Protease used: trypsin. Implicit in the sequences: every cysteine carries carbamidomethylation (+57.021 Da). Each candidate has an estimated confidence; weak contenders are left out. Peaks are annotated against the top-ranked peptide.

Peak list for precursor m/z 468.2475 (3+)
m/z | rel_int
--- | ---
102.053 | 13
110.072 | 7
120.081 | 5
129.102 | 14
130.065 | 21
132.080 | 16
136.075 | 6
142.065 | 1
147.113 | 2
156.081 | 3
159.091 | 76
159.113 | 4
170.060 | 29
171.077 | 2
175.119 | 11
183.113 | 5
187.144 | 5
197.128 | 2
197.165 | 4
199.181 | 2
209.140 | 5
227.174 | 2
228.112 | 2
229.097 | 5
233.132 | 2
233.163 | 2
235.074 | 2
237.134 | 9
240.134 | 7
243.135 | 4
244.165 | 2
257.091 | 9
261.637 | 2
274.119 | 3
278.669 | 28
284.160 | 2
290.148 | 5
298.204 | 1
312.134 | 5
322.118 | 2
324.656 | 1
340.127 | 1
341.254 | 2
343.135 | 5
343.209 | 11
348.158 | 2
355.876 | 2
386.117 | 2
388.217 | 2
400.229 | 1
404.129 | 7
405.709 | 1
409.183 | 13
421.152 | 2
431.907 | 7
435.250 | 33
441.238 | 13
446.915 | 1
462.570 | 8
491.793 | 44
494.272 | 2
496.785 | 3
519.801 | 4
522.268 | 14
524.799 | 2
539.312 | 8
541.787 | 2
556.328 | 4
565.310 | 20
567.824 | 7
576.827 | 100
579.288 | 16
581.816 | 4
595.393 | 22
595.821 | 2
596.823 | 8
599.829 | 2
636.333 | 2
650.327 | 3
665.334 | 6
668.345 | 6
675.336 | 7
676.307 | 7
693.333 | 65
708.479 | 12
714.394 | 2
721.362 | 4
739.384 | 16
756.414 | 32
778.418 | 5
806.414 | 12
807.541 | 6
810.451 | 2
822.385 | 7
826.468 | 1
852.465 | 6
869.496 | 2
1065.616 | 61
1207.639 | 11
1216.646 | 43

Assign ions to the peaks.
y1 +R 175.119, y3 +PA 343.209, y5 +GR 556.328, y5++ 278.669, y7 +AE 756.414, y8 +L 869.496, y8++ 435.250, y9++ +L 491.793, y10++ +M[Oxidation] 565.310, y11 +S 1216.646, b2 +WS 274.119, b3 +M[Oxidation] 421.152, b10++ 579.288, y6-NH3 668.345, y7-NH3 739.384, y8-NH3 852.465, y10-CH4SO 1065.616, prec-CH4SO+++ 446.915, prec-NH3+++ 462.570, int(SM[Oxidation]L) 348.158, W immonium 159.091

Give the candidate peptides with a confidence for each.
WSM[Oxidation]LLAEGRPAR
Estimated confidence: high
Apparently also in the isolation window: KVLPIIPR, charge 2, m/z 468.32; its peaks: b3 341.254, y5 595.393, y6 708.479, y7 807.541